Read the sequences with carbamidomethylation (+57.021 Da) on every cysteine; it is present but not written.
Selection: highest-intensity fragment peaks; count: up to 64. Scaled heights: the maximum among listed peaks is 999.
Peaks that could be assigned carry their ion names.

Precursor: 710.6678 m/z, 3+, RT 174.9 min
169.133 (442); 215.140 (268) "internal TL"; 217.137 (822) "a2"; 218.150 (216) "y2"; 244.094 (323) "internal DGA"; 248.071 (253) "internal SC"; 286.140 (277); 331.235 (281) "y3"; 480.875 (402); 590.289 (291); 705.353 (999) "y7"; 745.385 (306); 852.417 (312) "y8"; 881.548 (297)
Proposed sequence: LMDGATLLSCSEFGDAMIAK
Match probability: 60%
Other candidates: something else, 40%

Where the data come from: Origin (species): Pseudomonas aeruginosa PAO1. Sample conditions: material: cells; medium: M9 minimal medium; time: 16 h (mid-log phase). The sample was digested using trypsin. Instrument | Q Exactive.